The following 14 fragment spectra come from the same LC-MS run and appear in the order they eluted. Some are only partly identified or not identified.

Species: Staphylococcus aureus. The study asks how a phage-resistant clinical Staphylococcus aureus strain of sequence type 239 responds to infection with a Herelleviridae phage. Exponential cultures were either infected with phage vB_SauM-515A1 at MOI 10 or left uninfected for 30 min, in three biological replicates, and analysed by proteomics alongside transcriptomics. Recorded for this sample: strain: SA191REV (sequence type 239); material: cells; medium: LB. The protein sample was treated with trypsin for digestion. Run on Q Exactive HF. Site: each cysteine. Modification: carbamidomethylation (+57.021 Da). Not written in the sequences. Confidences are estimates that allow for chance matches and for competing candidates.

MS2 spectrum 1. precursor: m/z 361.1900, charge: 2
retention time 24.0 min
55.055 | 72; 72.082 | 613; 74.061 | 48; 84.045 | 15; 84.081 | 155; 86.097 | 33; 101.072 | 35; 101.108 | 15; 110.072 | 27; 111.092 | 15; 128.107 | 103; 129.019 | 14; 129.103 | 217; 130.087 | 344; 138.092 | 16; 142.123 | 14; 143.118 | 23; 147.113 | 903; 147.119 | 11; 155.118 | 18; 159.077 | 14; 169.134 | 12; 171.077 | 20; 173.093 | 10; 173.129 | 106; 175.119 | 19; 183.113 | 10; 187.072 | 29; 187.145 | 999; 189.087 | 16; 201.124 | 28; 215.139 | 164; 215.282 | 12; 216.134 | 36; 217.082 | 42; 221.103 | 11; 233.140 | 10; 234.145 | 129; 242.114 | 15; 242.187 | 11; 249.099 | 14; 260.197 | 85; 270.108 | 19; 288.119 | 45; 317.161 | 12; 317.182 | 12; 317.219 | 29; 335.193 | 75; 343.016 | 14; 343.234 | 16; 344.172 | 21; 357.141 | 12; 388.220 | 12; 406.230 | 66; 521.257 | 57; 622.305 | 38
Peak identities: 147.113 = y1, 234.145 = y2, 335.193 = y3, 406.230 = y4, 521.257 = y5, 622.305 = y6, 201.124 = b2, 129.103 = y1-H2O, 130.087 = y1-NH3, 216.134 = y2-H2O, 317.182 = y3-H2O, 388.220 = y4-H2O, 183.113 = b2-H2O, 173.129 = a2, 159.077 = int. DA-CO, 171.077 = int. TS-H2O, 173.093 = int. AT, 187.072 = int. DA, 189.087 = int. TS, 217.082 = int. TD, 270.108 = int. TDA-H2O, 288.119 = int. TDA, 72.082 = immonium V, 74.061 = immonium T, 84.081 = immonium K-NH3, 101.108 = immonium K
Interpretation: VTDATSK - probable

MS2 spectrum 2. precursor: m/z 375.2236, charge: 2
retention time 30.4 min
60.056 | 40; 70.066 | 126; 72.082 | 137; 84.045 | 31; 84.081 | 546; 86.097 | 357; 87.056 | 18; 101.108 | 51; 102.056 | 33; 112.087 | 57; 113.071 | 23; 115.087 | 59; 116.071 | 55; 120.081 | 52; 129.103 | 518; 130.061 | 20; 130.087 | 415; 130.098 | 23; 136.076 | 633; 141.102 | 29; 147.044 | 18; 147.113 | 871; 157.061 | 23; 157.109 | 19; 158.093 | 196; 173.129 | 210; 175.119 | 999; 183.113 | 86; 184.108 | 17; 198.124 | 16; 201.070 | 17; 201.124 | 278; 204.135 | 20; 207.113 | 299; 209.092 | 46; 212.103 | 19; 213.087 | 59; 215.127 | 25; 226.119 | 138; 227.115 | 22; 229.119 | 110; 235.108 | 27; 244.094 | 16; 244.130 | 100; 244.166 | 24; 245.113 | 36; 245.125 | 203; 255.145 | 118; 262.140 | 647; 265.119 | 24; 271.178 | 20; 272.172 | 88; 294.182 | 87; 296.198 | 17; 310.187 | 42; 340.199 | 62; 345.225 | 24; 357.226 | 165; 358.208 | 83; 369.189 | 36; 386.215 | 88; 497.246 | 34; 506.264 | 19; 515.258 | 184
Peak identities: -
Interpretation: no confident match

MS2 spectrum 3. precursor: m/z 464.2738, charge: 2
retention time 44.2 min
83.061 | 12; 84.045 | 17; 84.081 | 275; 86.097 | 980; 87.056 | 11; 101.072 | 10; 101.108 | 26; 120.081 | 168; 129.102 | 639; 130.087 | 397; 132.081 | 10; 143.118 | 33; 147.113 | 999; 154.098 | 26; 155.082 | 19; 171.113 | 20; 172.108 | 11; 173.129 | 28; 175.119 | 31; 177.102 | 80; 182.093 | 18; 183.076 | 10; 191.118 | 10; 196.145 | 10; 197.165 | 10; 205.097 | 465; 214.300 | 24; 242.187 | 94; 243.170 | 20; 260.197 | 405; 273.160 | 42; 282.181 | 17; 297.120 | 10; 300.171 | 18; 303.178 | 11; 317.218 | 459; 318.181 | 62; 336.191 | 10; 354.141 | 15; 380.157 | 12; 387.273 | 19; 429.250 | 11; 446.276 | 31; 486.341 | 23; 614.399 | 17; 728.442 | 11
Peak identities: 175.119 = y1, 387.273 = y3, 486.341 = y4, 614.399 = y6, 728.442 = y7, 182.093 = b2-H2O, 183.076 = b2-NH3, 297.120 = b3-NH3, 354.141 = b4-NH3, 101.072 = a1, 172.108 = a2, 84.045 = immonium Q-NH3, 86.097 = immonium L/I, 87.056 = immonium N
Interpretation: QANGAVLVR - likely

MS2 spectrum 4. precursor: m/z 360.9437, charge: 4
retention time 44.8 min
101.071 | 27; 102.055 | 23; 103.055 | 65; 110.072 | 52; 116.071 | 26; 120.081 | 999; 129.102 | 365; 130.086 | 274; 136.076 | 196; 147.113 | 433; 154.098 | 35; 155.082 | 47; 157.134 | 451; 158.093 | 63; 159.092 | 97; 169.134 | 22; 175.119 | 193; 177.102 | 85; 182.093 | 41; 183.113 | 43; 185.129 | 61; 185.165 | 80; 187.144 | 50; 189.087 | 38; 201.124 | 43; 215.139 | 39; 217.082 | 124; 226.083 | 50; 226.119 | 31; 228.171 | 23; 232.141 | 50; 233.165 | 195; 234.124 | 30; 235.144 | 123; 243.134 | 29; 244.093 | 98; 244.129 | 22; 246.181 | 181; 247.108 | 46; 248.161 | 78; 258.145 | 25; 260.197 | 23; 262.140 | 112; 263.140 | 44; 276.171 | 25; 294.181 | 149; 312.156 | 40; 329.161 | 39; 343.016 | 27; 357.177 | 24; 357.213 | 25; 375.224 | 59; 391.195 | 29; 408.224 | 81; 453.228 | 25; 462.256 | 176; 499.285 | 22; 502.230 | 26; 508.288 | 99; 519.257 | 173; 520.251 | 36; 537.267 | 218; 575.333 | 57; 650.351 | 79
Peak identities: -
Interpretation: no reliable match

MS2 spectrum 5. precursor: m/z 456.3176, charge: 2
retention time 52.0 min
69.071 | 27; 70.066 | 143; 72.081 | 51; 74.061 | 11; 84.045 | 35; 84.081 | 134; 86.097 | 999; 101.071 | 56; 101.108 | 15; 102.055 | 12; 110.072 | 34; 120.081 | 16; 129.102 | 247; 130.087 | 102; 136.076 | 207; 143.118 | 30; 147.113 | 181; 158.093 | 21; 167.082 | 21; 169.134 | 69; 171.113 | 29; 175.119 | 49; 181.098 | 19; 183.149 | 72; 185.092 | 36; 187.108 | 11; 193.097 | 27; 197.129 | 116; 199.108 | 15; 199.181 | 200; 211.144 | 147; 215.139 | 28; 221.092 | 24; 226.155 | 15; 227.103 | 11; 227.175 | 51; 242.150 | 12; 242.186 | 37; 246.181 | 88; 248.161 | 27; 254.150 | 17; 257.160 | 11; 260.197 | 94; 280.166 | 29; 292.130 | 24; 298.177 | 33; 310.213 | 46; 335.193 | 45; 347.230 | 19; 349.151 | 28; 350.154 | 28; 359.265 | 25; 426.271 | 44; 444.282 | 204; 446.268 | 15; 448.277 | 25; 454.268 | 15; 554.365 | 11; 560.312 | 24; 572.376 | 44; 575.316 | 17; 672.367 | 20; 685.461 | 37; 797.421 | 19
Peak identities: 147.113 = y1, 260.197 = y2, 347.230 = y3, 444.282 = y4, 572.376 = y5, 685.461 = y6, 227.175 = b2, 129.102 = y1-H2O, 130.087 = y1-NH3, 242.186 = y2-H2O, 426.271 = y4-H2O, 554.365 = y5-H2O, 199.181 = a2, 167.082 = int. PS-H2O, 185.092 = int. PS, 226.155 = int. KP, 280.166 = int. PSI-H2O, 298.177 = int. PSI, 70.066 = immonium P, 84.081 = immonium K-NH3, 86.097 = immonium L/I, 101.108 = immonium K
Interpretation: IIIKPSIK - confident

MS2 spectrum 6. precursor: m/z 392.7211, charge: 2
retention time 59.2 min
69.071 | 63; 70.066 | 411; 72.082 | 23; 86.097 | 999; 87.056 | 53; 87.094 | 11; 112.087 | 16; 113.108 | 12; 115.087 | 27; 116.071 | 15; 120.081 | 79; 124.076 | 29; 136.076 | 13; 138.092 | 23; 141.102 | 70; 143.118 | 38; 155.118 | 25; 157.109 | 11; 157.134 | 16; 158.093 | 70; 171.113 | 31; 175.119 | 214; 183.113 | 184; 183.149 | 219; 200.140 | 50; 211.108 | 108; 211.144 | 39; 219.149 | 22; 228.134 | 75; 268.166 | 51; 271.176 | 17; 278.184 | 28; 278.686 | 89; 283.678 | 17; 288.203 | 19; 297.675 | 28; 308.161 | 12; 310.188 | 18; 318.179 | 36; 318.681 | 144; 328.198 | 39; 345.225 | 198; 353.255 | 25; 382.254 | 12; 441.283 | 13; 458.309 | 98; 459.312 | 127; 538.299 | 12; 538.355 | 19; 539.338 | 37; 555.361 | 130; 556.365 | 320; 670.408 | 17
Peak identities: -
Interpretation: none found

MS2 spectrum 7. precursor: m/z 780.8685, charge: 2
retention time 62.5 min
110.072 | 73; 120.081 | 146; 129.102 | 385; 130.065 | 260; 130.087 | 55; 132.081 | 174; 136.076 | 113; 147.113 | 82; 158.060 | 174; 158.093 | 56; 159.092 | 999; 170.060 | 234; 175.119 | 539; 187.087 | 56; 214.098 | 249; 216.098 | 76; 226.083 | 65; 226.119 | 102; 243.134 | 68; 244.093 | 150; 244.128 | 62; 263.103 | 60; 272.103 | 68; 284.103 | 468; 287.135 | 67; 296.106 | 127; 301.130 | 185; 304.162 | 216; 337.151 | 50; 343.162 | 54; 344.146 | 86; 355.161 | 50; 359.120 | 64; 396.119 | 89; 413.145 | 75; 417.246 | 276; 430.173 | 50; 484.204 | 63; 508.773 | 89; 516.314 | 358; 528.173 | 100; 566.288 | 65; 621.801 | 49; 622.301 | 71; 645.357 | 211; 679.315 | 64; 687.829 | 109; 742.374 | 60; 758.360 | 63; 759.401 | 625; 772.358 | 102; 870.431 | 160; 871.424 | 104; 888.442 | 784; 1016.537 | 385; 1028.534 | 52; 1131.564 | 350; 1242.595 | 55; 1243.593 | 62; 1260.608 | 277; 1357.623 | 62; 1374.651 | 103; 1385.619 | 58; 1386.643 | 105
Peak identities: -
Interpretation: not identified

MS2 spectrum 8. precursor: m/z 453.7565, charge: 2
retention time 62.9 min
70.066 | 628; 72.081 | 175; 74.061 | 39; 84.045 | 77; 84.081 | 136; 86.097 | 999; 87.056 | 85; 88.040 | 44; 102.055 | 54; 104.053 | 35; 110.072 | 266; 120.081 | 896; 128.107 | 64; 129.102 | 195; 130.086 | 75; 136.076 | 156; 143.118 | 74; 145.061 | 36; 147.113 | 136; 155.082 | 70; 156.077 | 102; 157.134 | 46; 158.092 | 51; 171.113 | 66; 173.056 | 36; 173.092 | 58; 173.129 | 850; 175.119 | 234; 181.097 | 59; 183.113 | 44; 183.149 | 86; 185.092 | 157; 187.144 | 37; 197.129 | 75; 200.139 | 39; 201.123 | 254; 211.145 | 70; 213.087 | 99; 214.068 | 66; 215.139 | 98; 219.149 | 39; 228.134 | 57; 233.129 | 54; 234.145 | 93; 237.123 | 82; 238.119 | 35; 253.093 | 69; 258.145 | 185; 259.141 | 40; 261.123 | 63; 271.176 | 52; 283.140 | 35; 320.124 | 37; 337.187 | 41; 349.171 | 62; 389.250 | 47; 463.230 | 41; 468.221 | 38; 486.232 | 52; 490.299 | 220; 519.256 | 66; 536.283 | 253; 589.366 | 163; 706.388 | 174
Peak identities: -
Interpretation: unassigned

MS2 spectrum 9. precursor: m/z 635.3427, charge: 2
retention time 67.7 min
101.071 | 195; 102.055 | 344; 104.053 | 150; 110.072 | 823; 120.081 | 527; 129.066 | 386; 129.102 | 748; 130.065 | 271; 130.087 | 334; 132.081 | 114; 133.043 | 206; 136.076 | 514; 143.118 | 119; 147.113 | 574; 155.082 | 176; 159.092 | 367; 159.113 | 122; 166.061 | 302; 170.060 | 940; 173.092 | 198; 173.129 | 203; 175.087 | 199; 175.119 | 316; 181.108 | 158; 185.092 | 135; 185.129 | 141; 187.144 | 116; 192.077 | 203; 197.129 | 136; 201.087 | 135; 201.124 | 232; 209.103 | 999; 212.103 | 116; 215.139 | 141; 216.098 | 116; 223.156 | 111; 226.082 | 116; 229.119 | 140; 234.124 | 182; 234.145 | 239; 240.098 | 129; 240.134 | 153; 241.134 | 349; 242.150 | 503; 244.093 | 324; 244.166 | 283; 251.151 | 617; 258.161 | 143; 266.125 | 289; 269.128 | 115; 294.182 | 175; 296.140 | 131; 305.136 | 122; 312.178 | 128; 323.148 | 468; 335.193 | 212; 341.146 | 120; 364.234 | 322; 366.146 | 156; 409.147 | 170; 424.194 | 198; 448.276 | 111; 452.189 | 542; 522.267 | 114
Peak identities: -
Interpretation: no confident match

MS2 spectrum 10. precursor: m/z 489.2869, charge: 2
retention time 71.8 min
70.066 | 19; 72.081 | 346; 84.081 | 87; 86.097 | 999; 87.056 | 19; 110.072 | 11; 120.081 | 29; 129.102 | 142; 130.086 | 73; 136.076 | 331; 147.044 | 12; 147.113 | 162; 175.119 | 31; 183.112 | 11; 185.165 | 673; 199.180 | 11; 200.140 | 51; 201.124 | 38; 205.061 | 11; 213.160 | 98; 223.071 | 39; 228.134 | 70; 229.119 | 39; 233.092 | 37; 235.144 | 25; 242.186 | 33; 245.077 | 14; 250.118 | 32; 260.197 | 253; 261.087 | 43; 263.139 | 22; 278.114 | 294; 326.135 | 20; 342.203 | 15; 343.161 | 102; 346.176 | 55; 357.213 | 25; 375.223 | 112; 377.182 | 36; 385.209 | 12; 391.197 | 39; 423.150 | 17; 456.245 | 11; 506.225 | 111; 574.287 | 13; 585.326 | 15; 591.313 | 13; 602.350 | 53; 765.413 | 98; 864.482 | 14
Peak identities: 147.113 = y1, 260.197 = y2, 375.223 = y3, 602.350 = y5, 765.413 = y6, 864.482 = y7, 213.160 = b2, 129.102 = y1-H2O, 130.086 = y1-NH3, 242.186 = y2-H2O, 357.213 = y3-H2O, 585.326 = y5-NH3, 185.165 = a2, 200.140 = int. NI-CO, 201.124 = int. ID-CO, 228.134 = int. NI, 229.119 = int. ID, 235.144 = int. VY-CO, 250.118 = int. YN-CO, 263.139 = int. VY, 278.114 = int. YN, 342.203 = int. IDL, 343.161 = int. NID, 377.182 = int. VYN, 391.197 = int. YNI, 456.245 = int. NIDL, 506.225 = int. YNID, 72.081 = immonium V, 84.081 = immonium K-NH3, 86.097 = immonium L/I, 87.056 = immonium N, 136.076 = immonium Y
Interpretation: LVYNIDLK - probable

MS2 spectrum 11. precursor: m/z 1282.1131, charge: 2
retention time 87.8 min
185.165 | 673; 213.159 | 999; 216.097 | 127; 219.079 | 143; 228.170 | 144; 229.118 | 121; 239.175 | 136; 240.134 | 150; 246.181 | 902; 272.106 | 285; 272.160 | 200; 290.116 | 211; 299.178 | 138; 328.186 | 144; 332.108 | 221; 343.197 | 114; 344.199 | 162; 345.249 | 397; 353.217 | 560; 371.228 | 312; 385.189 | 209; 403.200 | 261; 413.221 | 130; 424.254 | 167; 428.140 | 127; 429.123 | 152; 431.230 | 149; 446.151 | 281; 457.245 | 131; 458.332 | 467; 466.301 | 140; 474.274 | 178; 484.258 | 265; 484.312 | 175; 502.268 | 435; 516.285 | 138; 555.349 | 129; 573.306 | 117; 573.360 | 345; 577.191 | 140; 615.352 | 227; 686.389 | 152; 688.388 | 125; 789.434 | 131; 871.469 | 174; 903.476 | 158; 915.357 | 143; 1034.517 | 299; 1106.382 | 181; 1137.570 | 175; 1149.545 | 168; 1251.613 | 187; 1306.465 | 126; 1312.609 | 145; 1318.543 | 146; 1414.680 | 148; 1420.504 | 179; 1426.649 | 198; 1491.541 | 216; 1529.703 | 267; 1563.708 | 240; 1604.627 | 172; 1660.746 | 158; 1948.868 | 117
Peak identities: -
Interpretation: no reliable match

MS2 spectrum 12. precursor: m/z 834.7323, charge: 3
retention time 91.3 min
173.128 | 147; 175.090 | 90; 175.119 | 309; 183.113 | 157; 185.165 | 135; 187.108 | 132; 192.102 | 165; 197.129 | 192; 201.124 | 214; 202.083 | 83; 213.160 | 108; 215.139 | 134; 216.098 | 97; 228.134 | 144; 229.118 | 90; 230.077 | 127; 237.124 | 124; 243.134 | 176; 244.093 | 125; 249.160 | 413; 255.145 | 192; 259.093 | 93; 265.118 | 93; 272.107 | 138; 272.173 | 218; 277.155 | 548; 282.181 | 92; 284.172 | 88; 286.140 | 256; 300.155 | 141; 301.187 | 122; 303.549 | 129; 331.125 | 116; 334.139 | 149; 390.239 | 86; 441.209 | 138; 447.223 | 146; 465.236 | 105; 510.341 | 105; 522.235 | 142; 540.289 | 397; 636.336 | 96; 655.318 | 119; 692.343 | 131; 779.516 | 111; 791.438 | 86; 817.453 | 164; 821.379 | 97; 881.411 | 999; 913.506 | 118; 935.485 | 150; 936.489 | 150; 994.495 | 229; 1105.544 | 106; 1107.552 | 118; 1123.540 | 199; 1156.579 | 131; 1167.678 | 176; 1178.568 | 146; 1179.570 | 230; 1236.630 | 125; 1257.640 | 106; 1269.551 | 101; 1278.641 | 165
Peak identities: -
Interpretation: no confident match
Seems to contain ions of: YTNDLGTEIEEIEIPEDHLDR (3+, m/z 834.39): 175.119 = y1, 265.118 = b2, 540.289 = y4, 655.318 = y5, 881.411 = y7, 994.495 = y8, 1123.540 = y9, 1236.630 = y10

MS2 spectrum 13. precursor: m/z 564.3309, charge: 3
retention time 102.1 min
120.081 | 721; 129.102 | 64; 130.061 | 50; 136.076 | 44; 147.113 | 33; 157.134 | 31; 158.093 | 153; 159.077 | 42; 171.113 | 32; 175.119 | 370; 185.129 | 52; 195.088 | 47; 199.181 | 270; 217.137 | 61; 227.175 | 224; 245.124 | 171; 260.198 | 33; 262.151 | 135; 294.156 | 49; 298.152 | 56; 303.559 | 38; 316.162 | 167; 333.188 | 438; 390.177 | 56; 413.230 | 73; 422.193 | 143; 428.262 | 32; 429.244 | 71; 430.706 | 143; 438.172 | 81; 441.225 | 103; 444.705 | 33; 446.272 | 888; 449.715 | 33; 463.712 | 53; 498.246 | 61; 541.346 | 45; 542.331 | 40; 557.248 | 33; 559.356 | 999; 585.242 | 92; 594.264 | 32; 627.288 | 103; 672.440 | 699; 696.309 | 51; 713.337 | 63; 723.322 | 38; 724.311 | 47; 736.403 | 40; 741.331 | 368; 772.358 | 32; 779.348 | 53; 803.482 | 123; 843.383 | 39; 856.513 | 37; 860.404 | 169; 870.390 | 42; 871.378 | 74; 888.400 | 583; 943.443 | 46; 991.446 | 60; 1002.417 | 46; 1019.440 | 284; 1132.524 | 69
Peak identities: -
Interpretation: unidentified
Seems to contain ions of: FGVHGENFMILLASR (3+, m/z 564.30): 175.119 = y1, 262.151 = y2, 333.188 = y3, 441.225 = b4, 446.272 = y4, 498.246 = b5, 559.356 = y5, 627.288 = b6, 672.440 = y6, 741.331 = b7, 803.482 = y7, 888.400 = b8, 1019.440 = b9, 1132.524 = b10

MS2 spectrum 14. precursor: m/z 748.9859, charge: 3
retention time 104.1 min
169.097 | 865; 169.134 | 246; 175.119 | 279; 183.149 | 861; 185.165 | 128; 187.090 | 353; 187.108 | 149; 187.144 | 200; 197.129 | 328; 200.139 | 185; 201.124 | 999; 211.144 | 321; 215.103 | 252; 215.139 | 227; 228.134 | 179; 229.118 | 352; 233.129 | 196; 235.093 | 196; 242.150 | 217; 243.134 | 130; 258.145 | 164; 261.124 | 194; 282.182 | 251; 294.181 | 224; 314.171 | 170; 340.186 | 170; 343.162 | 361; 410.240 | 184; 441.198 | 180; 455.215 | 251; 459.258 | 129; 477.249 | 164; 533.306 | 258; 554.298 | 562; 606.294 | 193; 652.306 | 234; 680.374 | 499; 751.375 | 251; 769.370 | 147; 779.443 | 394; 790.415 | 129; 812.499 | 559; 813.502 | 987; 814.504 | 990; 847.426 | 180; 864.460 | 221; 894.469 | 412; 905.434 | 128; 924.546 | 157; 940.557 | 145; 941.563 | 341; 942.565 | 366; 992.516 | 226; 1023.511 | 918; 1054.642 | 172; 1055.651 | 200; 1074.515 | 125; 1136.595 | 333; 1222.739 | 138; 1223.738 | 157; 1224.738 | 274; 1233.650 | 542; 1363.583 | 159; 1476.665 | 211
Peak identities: -
Interpretation: no peptide assigned
Seems to contain ions of: DLNIDVVLECTGFYTDKDK (3+, m/z 749.02): 229.118 = b2, 343.162 = b3, 769.370 = y6, 1074.515 = y9, 1363.583 = y11, 1476.665 = y12